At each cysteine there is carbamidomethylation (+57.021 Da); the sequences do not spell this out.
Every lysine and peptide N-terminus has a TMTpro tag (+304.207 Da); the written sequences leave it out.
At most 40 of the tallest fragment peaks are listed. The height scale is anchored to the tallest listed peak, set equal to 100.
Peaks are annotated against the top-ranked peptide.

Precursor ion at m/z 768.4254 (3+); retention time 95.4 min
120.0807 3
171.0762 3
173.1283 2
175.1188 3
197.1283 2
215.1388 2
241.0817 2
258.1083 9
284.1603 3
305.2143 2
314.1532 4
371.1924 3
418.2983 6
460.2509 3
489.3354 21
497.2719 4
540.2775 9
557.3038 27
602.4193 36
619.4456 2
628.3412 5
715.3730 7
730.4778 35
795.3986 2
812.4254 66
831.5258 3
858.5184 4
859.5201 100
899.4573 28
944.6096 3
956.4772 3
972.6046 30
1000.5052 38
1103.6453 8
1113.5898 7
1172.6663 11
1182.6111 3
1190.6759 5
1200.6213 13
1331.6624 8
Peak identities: {"b5": 859.52, "y8": 812.43, "y10": 1000.51, "b3": 602.42, "b4": 730.48, "b6": 972.60, "y9": 899.46, "y5": 557.30, "b2": 489.34, "y12": 1200.62, "b8-H2O": 1172.67, "y5-NH3": 540.28, "internal QE": 258.11, "b7": 1103.65, "y13": 1331.66, "y11": 1113.59, "y7": 715.37, "b1": 418.30, "b8": 1190.68, "y6": 628.34, "a6": 944.61, "y1": 175.12, "y4": 460.25, "a5": 831.53, "internal IQE": 371.19, "y12-H2O": 1182.61, "y8-NH3": 795.40, "whole tag": 305.21, "internal LT-H2O": 197.13, "internal LT": 215.14}
Proposed sequence: LAIQEIMSLTSPSAPPTSR (confidence 99%)
Formula: C94[13C]7H172N24[15N]2O32S | Monoisotopic mass: 2302.2527 Da | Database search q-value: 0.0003 | Observed mass: 2302.254 Da

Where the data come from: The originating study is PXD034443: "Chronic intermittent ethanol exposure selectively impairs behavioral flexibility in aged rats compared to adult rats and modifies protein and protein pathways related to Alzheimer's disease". Source organism: Rattus norvegicus. The proteins were cleaved with trypsin. Instrument for these spectra: Q Exactive HF.